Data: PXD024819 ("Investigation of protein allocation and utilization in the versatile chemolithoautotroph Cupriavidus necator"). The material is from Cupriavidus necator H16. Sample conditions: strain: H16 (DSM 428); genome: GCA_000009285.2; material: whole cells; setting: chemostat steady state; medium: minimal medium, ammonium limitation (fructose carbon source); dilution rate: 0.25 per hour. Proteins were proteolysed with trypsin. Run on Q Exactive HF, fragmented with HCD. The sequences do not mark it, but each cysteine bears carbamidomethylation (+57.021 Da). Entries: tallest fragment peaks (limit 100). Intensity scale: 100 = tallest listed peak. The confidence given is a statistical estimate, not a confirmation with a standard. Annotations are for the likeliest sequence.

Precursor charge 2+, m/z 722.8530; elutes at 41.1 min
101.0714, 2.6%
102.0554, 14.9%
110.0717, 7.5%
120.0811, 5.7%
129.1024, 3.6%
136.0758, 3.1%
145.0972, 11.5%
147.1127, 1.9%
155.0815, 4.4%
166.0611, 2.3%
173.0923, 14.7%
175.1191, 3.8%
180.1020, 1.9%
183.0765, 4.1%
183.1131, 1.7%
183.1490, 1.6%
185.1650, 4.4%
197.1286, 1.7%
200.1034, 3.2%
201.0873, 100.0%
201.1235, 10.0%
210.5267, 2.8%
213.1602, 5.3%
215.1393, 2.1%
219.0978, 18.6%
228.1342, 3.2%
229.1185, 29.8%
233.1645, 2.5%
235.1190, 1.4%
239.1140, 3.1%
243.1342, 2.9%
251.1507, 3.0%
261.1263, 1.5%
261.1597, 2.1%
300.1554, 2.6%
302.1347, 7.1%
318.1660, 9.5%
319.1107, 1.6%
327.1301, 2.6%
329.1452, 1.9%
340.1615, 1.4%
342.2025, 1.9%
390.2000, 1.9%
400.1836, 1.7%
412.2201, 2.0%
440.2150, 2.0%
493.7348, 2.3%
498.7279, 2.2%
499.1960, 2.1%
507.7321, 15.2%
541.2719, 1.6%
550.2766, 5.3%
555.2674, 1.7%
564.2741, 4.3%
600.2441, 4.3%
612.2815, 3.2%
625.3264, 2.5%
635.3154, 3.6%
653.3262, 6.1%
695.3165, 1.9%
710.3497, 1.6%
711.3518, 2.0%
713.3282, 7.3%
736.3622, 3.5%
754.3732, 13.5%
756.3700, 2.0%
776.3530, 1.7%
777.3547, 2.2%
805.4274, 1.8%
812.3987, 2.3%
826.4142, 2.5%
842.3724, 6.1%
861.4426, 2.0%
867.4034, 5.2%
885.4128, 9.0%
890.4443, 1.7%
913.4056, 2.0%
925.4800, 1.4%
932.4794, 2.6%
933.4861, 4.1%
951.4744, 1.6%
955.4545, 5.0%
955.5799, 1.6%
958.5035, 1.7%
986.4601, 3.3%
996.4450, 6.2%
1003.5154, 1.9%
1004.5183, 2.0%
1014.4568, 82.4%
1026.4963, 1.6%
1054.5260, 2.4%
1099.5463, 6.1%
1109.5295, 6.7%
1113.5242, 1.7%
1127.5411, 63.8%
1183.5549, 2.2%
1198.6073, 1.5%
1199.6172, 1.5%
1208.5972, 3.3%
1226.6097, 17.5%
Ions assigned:
| m/z | ion |
|---|---|
| 102.0554 | imm(E) |
| 110.0717 | imm(H) |
| 145.0972 | a2 |
| 155.0815 | b2-H2O |
| 173.0923 | b2 |
| 185.1650 | int IV-CO |
| 197.1286 | int IT-H2O |
| 201.0873 | y2-H2O |
| 201.1235 | int VE-CO |
| 213.1602 | int IV |
| 215.1393 | int IT |
| 219.0978 | y2 |
| 229.1185 | int VE |
| 239.1140 | int TH |
| 243.1342 | int EI |
| 300.1554 | y3-H2O |
| 302.1347 | b3 |
| 318.1660 | y3 |
| 340.1615 | int THT |
| 342.2025 | int EIV |
| 498.7279 | b9-H2O²⁺ |
| 499.1960 | int HTME |
| 507.7321 | b9²⁺ |
| 555.2674 | b10-H2O²⁺ |
| 564.2741 | b10²⁺ |
| 625.3264 | a6 |
| 635.3154 | b6-H2O |
| 653.3262 | b6 |
| 736.3622 | b7-H2O |
| 754.3732 | b7 |
| 867.4034 | b8-H2O |
| 885.4128 | b8 |
| 986.4601 | a9 |
| 996.4450 | b9-H2O |
| 1014.4568 | b9 |
| 1099.5463 | a10 |
| 1109.5295 | b10-H2O |
| 1127.5411 | b10 |
| 1198.6073 | a11 |
| 1199.6172 | a11 iso1 |
| 1208.5972 | b11-H2O |
| 1226.6097 | b11 |
Matches: {"TAEITHTMEIVEA": "99%"}
Modifications: none | Calculated monoisotopic mass: 1443.6915 Da | Precursor error: -0.1 ppm | Share of listed intensity explained: 78% | Bonds covered: 8 of 12 | Organism: Cupriavidus necator | Neutral mass: 1443.691 Da | Residues whose order the peaks leave open: T1-A2, I4-H6, E12-A13